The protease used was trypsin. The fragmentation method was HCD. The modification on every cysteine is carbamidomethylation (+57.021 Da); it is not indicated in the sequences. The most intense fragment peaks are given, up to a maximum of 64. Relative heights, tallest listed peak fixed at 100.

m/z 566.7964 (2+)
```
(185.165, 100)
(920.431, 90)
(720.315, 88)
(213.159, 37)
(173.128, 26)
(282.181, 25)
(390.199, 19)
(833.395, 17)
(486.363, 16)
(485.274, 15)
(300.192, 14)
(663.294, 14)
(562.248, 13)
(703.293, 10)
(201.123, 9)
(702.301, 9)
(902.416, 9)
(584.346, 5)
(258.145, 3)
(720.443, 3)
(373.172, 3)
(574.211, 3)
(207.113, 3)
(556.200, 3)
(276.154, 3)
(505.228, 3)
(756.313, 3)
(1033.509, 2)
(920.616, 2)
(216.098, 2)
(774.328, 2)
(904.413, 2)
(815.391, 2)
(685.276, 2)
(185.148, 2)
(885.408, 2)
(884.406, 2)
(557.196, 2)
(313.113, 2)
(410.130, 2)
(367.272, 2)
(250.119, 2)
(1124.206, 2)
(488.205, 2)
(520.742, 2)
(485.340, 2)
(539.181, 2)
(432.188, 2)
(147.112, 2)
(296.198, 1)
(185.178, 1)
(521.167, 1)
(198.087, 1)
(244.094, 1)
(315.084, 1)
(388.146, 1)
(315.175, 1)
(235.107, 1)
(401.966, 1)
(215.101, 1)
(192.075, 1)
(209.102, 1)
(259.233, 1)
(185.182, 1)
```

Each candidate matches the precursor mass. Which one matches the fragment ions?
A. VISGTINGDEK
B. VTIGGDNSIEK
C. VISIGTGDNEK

(C)
Totals of matched b and y ions: 8 for A, 4 for B and 12 for C.

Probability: 99%
What each peak is:
147.112 y1 +K
276.154 y2 +E
390.199 y3 +N
505.228 y4 +D
562.248 y5 +G
663.294 y6 +T
720.315 y7 +G
833.395 y8 +I
920.431 y9 +S
1033.509 y10 +I
213.159 b2 +VI
300.192 b3 +S
258.145 y2-H2O
373.172 y3-NH3
488.205 y4-NH3
702.301 y7-H2O
703.293 y7-NH3
815.391 y8-H2O
902.416 y9-H2O
282.181 b3-H2O
185.165 a2
173.128 int. IS-CO
198.087 int. GTG-H2O
201.123 int. IS
216.098 int. GTG
244.094 int. NE
388.146 int. TGDN